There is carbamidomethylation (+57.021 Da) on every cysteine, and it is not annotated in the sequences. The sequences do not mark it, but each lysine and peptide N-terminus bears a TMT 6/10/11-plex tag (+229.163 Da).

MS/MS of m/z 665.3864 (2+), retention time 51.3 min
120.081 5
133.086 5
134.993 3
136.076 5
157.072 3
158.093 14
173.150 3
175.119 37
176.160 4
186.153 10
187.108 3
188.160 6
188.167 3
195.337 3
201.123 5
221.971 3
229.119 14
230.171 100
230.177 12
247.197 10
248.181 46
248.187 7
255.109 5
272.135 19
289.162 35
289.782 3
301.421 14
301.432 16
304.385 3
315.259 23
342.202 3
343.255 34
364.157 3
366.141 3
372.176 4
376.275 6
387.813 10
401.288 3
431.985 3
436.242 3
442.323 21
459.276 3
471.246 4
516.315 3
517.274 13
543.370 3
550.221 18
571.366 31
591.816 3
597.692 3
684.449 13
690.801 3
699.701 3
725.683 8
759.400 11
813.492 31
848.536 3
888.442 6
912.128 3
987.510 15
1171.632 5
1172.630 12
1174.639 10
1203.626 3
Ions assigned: 175.12 = y1, 289.16 = y2, 517.27 = y4, 759.40 = y6, 888.44 = y7, 987.51 = y8, 343.26 = b1, 442.32 = b2, 571.37 = b3, 684.45 = b4, 813.49 = b5, 158.09 = y1-NH3, 272.14 = y2-NH3, 315.26 = a1, 543.37 = a3, 201.12 = int(VE-CO), 229.12 = int(VE), 342.20 = int(VEL), 372.18 = int(ELE), 471.25 = int(VELE), 230.17 = whole tag
Proposed peptide: IVELEVENR (secure, 99%)
Modifications: only the fixed ones
Elemental formula: C55[13C]4H101N14[15N]O19
Matched intensity: 61%
Order not shown by the fragments: V6-E7

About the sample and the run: The origin of the sample is Mus musculus. Experimental condition: run type: fraction series; material: hippocampus; time: 12 months of age; extract: RIPA-insoluble fraction (8 M urea, 2% SDS); tmt mix: wild type and N40K transgenic; fraction: 35. Cleaved with trypsin. Spectra from Q Exactive HF, fragmentation method HCD.